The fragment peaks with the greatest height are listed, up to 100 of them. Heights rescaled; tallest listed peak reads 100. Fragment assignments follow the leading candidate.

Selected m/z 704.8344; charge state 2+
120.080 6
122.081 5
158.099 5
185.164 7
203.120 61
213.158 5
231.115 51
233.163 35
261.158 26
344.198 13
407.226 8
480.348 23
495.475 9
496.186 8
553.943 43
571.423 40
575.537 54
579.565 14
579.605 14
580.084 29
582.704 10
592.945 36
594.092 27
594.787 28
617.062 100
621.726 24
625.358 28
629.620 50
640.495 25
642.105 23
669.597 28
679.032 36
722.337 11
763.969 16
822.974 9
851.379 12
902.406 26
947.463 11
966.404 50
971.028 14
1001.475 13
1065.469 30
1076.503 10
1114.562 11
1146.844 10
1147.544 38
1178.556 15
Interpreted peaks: 407.23 is y3 | 722.34 is y6 | 851.38 is y7 | 966.40 is y8 | 1065.47 is y9 | 1178.56 is y10 | 231.12 is b2 | 344.20 is b3 | 902.41 is y8-CH4SO | 1001.48 is y9-CH4SO | 1114.56 is y10-CH4SO | 203.12 is a2
Match: MVIVDEADEM[Oxidation]LK
Confidence: good, 90%
Alternatives: none
Chemical formula: C59H101N13O22S2
Calculated monoisotopic mass: 1407.6626 Da
Error: -5.9 ppm
Explained intensity: 26%
Organism: Spironucleus salmonicida
Measured neutral mass: 1407.654 Da
Residues whose order the peaks leave open: M1-V2, A7-E9, M10-K12

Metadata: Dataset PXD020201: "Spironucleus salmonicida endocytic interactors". Taxon: Spironucleus salmonicida. The study looks at the endocytic system of Giardia lamblia and related metamonads, including clathrin heavy chain (CHC) and light chain across lineages. For Spironucleus salmonicida, HA-tagged CHC interactors were identified by native (non-cross-linked) co-immunoprecipitation, with co-IPs from non-transgenic wild-type parasites as controls. Experimental condition: extract: native anti-HA co-immunoprecipitation eluate. For digestion, trypsin was used. Analysis was carried out on Orbitrap Fusion Lumos.